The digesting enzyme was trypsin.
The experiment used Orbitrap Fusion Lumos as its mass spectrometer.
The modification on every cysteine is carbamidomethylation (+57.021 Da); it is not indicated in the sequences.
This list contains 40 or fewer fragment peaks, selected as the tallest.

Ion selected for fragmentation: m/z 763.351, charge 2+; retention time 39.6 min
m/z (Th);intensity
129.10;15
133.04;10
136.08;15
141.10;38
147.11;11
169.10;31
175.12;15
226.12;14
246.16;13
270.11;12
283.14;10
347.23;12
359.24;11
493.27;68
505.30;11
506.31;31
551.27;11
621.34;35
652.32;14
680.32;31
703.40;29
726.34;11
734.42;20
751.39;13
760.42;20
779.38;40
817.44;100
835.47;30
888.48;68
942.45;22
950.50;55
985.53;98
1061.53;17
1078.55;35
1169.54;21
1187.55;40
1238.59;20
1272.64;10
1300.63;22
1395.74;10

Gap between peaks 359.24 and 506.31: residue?
The step is 147.07; phenylalanine (F) has residue mass 147.07 and matches it.

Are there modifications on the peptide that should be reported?
No, nothing to report.

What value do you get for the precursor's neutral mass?
M = (m/z − 1.00728) × 2 = 1524.687 Da.

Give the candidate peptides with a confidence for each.
ASECQDTIDFLAR
ID confidence: very strong
Other contenders: none close

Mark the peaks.
mz,ion
133.04,immonium C(cam)
175.12,y1
246.16,y2
270.11,b3-H2O
359.24,y3
506.31,y4
621.34,y5
734.42,y6
835.47,y7
950.50,y8
1061.53,y9-NH3
1078.55,y9
1238.59,y10
Likely co-fragmented peptide: IDAGWHVYSTGLPAGGPTSASIK, charge 3, m/z 762.39; its peaks: y1 147.11, y3 347.23, y5 505.30, b6 680.32, y7 703.40, y8 760.42, b7 779.38, y9 817.44, y10 888.48, b8 942.45, y11 985.53, b11 1187.55, b12 1300.63